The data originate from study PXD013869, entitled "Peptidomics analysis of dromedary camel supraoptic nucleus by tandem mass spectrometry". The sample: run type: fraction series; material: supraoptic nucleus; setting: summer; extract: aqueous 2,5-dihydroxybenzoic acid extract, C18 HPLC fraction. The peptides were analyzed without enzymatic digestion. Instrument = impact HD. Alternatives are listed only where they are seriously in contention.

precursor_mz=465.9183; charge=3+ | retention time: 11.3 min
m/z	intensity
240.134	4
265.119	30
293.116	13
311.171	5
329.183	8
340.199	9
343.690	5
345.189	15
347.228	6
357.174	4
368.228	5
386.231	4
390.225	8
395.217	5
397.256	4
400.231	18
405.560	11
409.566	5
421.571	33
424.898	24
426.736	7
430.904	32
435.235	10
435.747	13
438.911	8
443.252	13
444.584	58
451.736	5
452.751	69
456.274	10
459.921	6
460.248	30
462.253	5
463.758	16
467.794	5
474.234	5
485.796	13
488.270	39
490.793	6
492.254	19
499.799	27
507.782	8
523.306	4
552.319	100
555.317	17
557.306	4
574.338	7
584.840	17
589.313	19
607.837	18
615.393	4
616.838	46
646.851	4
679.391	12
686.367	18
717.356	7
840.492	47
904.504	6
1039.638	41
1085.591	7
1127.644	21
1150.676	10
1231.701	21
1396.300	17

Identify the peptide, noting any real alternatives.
{"YEKAPQGKM(+15.99)KLS": 0.99}

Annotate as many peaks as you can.
552.32 y10^2; 452.75 y8^2; 444.58 precursor-CH4SO^3; 840.49 y8-CH4SO; 616.84 y11^2; 1039.64 y10-CH4SO; 488.27 y9^2; 460.25 precursor-NH3^3; 265.12 a2; 492.25 b4; 589.31 b5; 607.84 y11-H2O^2; 686.37 int. PQGKM(+15.99)K; 584.84 y11-CH4SO^2; 293.12 b2; 679.39 y6; 456.27 y9-CH4SO^2; 340.20 y6^2; 329.18 int. EKA; 1085.59 y10-H2O; 717.36 b6; 347.23 y3; 904.50 y8; 459.92 precursor-H2O^3; 451.74 b8^2; 395.22 y7-H2O^2; 474.23 b4-H2O; 311.17 int. EKA-H2O; 615.39 y6-CH4SO

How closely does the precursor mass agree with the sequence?
The calculated m/z equals 465.9149; accordingly, the error equals +7.4 ppm.

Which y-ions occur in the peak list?
y3, y6, y8, y9, y10 and y11.